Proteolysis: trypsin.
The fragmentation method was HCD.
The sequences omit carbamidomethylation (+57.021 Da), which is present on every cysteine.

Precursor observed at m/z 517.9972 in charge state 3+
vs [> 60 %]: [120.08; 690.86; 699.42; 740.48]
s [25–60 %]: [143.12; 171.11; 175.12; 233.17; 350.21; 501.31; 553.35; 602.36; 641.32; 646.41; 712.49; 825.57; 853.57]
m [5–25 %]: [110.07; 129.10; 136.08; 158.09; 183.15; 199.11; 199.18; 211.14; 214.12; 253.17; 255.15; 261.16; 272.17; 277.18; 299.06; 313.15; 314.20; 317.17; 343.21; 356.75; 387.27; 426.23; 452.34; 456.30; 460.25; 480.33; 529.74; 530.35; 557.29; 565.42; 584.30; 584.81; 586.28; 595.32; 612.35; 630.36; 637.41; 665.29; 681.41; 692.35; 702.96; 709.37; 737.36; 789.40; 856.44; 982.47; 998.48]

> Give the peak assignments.
  175.12 y1
  387.27 y3
  501.31 y4
  602.36 y5
  699.42 y6
  350.21 y6(2+)
  646.41 y11(2+)
  702.96 y12(2+)
  261.16 b2
  530.35 b4
  314.20 b5(2+)
  740.48 b6
  853.57 b7
  158.09 y1-NH3
  681.41 y6-H2O
  637.41 y11-H2O(2+)
  233.17 a2
  712.49 a6
  825.57 a7
  171.11 internal PT-CO
  183.15 internal PL-CO
  199.11 internal PT
  211.14 internal PL
  313.15 internal PTN
  426.23 internal IPTN
  480.33 internal LLRP
  120.08 immonium F

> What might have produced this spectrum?
FLLRPLIPTNLVR (99%)

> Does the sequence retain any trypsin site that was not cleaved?
Count: 0.